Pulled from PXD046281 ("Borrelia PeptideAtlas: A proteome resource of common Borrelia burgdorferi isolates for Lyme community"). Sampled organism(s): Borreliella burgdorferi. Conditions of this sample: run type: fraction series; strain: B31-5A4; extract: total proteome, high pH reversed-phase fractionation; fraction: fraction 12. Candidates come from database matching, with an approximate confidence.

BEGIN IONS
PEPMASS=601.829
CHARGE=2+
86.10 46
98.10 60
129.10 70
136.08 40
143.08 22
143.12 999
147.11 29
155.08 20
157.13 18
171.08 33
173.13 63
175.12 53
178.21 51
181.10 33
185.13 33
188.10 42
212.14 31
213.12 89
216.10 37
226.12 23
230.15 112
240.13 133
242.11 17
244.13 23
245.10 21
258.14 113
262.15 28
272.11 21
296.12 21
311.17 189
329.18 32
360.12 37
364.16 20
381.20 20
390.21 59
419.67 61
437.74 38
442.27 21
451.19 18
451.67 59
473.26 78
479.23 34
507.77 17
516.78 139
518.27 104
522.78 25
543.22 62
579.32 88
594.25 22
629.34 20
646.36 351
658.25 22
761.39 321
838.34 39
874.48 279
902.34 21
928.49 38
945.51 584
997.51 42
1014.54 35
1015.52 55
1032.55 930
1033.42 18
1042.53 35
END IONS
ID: EKALN(deam)EKIEK - 90%
Mods: deamidation on N5
Molecular formula: C52H91N13O19
Monoisotopic mass: 1201.6554 Da
Bonds covered: 5 of 9
Marked peaks:
86.10: L/I immonium
129.10: y1-H2O
147.11: y1
230.15: a2
240.13: b2-H2O
258.14: b2
311.17: b3-H2O
329.18: b3
381.20: y6 2+
437.74: y7 2+
442.27: b4
473.26: y8 2+
629.34: y5-NH3
646.36: y5
761.39: y6
874.48: y7
928.49: y8-NH3
945.51: y8